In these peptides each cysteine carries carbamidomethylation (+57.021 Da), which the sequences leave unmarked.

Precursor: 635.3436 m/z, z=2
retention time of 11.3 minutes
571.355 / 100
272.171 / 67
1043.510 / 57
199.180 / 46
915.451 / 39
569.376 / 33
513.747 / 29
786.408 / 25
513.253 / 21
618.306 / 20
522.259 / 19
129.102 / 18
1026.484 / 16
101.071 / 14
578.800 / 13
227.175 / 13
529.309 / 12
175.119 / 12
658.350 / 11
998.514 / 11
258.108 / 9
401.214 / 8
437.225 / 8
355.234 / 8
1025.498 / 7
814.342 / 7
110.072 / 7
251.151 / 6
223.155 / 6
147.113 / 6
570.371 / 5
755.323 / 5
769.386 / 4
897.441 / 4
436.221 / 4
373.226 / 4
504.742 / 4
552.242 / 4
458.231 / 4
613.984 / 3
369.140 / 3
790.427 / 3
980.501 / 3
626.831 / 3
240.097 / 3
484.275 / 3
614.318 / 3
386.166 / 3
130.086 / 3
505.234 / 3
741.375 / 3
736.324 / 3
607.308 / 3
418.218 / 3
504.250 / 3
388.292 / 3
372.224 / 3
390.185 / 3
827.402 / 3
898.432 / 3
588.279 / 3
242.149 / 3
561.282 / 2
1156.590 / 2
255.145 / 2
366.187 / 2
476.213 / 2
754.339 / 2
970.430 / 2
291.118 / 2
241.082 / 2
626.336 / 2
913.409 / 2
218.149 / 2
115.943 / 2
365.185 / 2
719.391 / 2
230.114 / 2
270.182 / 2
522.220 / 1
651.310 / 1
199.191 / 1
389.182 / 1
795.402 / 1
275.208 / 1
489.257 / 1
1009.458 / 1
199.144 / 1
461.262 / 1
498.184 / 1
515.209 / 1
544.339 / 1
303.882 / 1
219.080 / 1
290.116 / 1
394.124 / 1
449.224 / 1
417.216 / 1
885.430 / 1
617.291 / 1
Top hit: LIQEQEKEPR
Reliability: confident, 99%
Alternative assignments: none close
Mods: none
Elemental formula: C54H92N16O19
Calculated mass: 1268.6725 Da
Mass error: +0.1 ppm
Share of listed intensity explained: 60%
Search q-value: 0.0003
Source protein: Atrial natriuretic peptide-converting enzyme (CORIN, Q9Y5Q5)
Protein positions: 740-749
Observed mass: 1268.673 Da
Order taken from the database: none
Assignments:
y1 +R 175.12
y2 +P 272.17
y3 +E 401.21
y4 +K 529.31
y5 +E 658.35
y6 +Q 786.41
y7 +E 915.45
y7^2 458.23
y8 +Q 1043.51
y8^2 522.26
y9 +I 1156.59
y9^2 578.80
b2 +LI 227.18
b3 +Q 355.23
b4 +E 484.28
b6 +QE 741.38
b8 +KE 998.51
y2-17 255.15
y6-17 769.39
y7-18 897.44
y7-17 898.43
y7-18^2 449.22
y8-18 1025.50
y8-17 1026.48
y8-18^2 513.25
y8-17^2 513.75
b8-18 980.50
a2 199.18
precursor-18^2 626.34
precursor-17^2 626.83
internal-QE-28 230.11
internal-QE-18 240.10
internal-IQ 242.15
internal-QE 258.11
internal-QEQ 386.17
internal-QEQE 515.21
immonium Q 101.07

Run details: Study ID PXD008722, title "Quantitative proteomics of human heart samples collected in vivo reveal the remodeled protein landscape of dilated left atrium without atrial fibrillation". Derived from Homo sapiens. The sample: material: right atrium biopsy; clinical group: mitral valve regurgitation; fraction: 10. Enzyme used for proteolysis: trypsin. How were the spectra acquired? On Q Exactive, using HCD.